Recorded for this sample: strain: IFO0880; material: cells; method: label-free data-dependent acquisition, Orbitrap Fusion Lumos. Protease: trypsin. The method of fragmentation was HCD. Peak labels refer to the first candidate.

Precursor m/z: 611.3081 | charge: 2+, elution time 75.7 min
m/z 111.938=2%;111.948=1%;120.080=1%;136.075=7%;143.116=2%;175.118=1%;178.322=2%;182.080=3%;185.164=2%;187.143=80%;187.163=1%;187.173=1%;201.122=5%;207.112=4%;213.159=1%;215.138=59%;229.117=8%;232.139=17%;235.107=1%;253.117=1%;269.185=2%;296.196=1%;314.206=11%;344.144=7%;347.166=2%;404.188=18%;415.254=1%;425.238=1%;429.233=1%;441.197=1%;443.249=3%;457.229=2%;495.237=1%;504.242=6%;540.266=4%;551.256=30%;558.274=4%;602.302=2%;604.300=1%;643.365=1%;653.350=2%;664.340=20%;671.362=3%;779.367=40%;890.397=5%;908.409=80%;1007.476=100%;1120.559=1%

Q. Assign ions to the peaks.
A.
1007.476: y9
908.409: y8
187.143: a2
215.138: b2
779.367: y7
551.256: y5
664.340: y6
404.188: y4
232.139: y2
314.206: b3
229.117: internal VE
344.144: internal VED
504.242: y9++
890.397: y8-H2O
201.122: internal VE-CO
558.274: b5
540.266: b5-H2O
443.249: b4
671.362: b6
653.350: b6-H2O
347.166: y3
457.229: internal LVED
602.302: prec-H2O++
185.164: internal LV-CO
213.159: internal LV
120.080: immonium F
175.118: y1
1120.559: y10
495.237: y9-H2O++
296.196: b3-H2O
415.254: a4
425.238: b4-H2O
643.365: a6

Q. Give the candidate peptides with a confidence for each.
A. {"TLVEDLFGDGR": "firm, 99%"}

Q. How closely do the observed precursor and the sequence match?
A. Calc. m/z 611.3091, error -1.7 ppm.